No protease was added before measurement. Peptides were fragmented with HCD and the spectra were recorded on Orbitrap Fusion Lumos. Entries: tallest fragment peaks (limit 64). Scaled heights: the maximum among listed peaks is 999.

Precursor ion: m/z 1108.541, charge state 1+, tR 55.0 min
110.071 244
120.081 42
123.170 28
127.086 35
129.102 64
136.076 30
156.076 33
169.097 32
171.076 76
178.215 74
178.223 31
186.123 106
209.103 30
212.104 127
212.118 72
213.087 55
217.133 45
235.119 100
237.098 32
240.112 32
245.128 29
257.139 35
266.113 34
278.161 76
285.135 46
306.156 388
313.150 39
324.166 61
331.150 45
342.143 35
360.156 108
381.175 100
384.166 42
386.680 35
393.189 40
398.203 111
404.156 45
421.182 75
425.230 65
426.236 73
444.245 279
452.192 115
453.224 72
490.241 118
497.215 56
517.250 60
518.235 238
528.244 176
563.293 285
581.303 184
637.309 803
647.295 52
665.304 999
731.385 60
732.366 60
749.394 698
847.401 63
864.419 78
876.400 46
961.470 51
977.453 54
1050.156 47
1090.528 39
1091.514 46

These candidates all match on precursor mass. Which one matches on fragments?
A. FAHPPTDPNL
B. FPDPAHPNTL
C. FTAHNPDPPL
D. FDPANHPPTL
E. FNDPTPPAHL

Option B.

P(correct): 99%
Matched peaks:
ion	m/z
immonium H	110.07
immonium F	120.08
int PA	169.10
int AH	209.10
int PN	212.10
int PD	213.09
a2	217.13
int HP	235.12
b2	245.13
int PAH	306.16
int PNT	313.15
b3	360.16
int PDPA	381.18
int DPAH	421.18
y4-H2O	426.24
y4	444.25
int PAHPN	517.25
int PDPAH	518.24
b5	528.24
y5-H2O	563.29
y5	581.30
a6	637.31
b6-H2O	647.30
b6	665.30
y7-H2O	731.39
y7-NH3	732.37
y7	749.39
y8-NH3	847.40
y8	864.42
b8	876.40
y9	961.47
b9	977.45
precursor-H2O	1090.53
precursor-NH3	1091.51